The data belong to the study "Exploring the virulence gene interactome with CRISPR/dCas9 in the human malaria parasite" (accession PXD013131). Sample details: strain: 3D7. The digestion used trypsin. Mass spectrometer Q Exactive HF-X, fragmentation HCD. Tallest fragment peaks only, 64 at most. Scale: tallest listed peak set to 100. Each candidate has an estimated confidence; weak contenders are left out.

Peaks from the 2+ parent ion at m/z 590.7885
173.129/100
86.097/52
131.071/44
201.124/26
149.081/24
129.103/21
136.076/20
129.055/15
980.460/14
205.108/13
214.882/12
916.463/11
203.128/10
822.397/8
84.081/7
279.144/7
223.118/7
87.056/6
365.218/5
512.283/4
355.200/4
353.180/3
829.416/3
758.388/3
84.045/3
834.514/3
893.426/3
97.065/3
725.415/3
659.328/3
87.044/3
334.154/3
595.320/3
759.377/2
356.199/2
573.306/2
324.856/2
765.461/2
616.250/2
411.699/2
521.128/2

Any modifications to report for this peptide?
Yes; oxidation on M6.

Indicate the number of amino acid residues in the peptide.
Length: 10 residues.

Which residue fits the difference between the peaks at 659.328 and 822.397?
It works out to 163.069, which fits tyrosine (Y) (residue mass 163.063).

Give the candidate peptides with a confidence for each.
SLSAYM(+15.99)FFAK (confidence 0.99)

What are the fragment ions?
365.22 is y3+, 512.28 is y4+, 659.33 is y5+, 822.40 is y6+, 411.70 is y6++, 893.43 is y7+, 980.46 is y8+, 201.12 is b2+, 129.10 is y1-H2O+, 758.39 is y6-CH4SO+, 916.46 is y8-CH4SO+, 173.13 is a2+, 84.08 is immonium K-NH3, 86.10 is immonium L/I, 136.08 is immonium Y

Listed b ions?
b2.